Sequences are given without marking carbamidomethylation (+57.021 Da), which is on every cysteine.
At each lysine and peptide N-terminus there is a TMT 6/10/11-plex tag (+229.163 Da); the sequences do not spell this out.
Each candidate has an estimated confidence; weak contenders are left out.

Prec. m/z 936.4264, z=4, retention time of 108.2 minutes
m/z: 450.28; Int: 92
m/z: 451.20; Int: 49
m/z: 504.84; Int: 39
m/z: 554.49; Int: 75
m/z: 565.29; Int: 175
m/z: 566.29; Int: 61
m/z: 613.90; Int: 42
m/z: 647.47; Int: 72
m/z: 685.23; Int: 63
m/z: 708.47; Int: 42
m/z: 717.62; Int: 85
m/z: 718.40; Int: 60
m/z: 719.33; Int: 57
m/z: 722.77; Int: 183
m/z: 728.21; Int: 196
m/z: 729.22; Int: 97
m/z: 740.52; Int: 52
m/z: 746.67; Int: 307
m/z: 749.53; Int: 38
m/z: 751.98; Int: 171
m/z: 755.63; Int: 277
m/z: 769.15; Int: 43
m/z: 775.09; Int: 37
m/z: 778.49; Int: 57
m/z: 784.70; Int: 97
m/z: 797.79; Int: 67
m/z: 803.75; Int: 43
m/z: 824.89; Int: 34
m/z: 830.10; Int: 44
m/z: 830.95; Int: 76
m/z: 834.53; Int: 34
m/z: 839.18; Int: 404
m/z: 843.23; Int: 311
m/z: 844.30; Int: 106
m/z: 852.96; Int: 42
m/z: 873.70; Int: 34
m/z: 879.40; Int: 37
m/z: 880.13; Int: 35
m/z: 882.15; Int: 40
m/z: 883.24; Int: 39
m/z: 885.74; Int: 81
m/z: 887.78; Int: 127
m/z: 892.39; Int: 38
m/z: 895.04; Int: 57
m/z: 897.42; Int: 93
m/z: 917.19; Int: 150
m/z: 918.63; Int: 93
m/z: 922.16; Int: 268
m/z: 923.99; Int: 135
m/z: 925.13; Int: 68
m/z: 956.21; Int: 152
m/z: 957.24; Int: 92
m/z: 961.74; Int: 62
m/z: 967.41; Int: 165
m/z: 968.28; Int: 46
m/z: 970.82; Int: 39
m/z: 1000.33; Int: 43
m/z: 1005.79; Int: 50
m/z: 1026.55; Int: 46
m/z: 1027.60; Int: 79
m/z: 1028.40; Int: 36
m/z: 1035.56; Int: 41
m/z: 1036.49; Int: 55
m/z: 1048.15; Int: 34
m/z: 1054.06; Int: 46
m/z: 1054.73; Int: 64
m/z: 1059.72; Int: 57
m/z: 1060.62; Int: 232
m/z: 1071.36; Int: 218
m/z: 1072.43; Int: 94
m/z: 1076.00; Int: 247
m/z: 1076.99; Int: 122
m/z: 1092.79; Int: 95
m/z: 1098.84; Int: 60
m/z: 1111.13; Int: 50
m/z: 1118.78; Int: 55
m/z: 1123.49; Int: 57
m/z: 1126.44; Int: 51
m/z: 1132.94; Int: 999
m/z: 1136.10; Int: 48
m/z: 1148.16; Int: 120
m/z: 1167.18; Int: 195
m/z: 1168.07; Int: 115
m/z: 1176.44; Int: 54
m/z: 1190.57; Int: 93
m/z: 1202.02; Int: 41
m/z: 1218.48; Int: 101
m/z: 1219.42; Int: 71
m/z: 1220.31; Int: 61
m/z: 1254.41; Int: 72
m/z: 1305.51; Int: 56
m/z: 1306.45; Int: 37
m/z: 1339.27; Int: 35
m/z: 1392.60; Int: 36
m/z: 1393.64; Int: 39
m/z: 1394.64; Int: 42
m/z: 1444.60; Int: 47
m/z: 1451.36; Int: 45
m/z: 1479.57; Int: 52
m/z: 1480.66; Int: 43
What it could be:
1. SAAEMYGSVTEHPSPS[Phospho]PLLSSSFDLDYDFQR (confidence 0.55)
2. SAAEMYGSVTEHPS[Phospho]PSPLLSSSFDLDYDFQR (confidence 0.40)
The site of the modification is ambiguous.
Protein's organism: Homo sapiens
Assignments (top candidate): 450.28 is y3 | 565.29 is y4 | 566.29 is y4 M+1 | 728.21 is y5 | 729.22 is y5 M+1 | 746.67 is b12^2+ | 839.18 is b14^2+ | 843.23 is y6 | 844.30 is y6 M+1 | 887.78 is b15^2+ | 956.21 is y7 | 957.24 is y7 M+1 | 1071.36 is y8 | 1072.43 is y8 M+1 | 1076.00 is b18^2+ | 1132.94 is b19^2+ | 1167.18 is b20-H2O^2+ | 1218.48 is y9 | 1305.51 is y10 | 1306.45 is y10 M+1 | 1392.60 is y11 | 1479.57 is y12 | 1480.66 is y12 M+1

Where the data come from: Species of origin: Homo sapiens. The sample: strain: HEK293T; material: cells; extract: phosphopeptide enrichment (Fe-NTA); fraction: 1. The digesting enzyme was trypsin. MS/MS on Orbitrap Fusion Lumos, fragmentation by CID. Fragments were measured at unit resolution, so match them within 0.5 m/z.